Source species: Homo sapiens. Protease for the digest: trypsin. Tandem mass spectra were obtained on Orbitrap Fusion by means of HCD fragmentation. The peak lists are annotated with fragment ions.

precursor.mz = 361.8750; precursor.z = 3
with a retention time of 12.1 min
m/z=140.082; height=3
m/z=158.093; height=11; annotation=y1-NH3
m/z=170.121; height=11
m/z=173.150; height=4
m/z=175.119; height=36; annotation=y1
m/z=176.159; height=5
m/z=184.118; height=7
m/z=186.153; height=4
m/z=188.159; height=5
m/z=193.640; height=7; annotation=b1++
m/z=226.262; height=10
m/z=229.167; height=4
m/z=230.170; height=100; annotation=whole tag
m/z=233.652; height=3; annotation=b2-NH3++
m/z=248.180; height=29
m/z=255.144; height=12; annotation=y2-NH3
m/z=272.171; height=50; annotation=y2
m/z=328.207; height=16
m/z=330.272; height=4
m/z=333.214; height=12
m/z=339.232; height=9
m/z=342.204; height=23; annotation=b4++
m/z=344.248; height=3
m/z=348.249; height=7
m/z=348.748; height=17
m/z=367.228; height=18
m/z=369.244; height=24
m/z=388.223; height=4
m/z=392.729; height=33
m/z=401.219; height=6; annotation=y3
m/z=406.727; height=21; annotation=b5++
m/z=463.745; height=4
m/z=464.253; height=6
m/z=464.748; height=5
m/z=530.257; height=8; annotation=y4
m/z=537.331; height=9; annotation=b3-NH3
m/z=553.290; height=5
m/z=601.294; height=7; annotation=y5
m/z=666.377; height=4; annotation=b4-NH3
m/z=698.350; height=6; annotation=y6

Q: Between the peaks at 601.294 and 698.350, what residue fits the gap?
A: It works out to 97.056, which fits proline (P) (residue mass 97.053).

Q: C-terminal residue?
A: Residue: arginine (R).

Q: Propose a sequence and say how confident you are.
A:
1. (+229.16)-RPAEEPR (99%)

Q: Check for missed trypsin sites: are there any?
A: Zero.